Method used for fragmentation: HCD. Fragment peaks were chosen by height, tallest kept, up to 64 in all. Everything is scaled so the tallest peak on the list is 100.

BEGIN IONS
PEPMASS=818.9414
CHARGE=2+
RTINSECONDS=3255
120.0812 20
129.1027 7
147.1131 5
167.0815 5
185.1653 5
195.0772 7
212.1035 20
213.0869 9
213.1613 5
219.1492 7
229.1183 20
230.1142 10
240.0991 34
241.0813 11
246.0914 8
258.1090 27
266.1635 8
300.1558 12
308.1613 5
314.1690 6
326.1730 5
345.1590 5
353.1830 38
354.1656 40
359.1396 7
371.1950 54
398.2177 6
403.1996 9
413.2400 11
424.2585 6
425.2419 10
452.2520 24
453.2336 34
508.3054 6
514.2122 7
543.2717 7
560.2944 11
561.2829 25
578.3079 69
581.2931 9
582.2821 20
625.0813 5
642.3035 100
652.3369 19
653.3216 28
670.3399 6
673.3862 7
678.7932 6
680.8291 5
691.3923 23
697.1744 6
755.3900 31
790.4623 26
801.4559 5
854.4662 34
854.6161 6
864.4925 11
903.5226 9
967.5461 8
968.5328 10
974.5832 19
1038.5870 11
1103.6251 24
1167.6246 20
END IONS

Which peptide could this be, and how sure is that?
QELVEAIVLPM[Oxidation]NHK, probability 0.99

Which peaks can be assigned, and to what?
642.3035  y5
578.3079  y5-CH4SO
371.1950  b3
354.1656  b3-NH3
353.1830  b3-H2O
240.0991  b2-H2O
854.4662  y7
453.2336  b4-NH3
755.3900  y6
653.3216  b6-NH3
258.1090  b2
790.4623  y7-CH4SO
452.2520  b4-H2O
1103.6251  y10-CH4SO
691.3923  y6-CH4SO
229.1183  int VE
582.2821  b5-NH3
1167.6246  y10
974.5832  y9-CH4SO
652.3369  b6-H2O
300.1558  int VEA
241.0813  b2-NH3
1038.5870  y9
864.4925  b8-H2O
413.2400  int LVEA
230.1142  a2
581.2931  b5-H2O
266.1635  y2-H2O
967.5461  y8
359.1396  int PM[Oxidation]N
129.1027  y1-H2O
670.3399  b6
398.2177  y3
213.1613  int LV
185.1653  int LV-CO
147.1131  y1

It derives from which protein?
26S proteasome regulatory subunit 6A (PSMC3, P17980), residues 196 to 209.

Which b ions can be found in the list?
b2, b3 and b6.

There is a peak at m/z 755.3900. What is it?
The signal at m/z 755.3900 corresponds to y6, namely the last 6 residues (LPMNHK), charge 1+.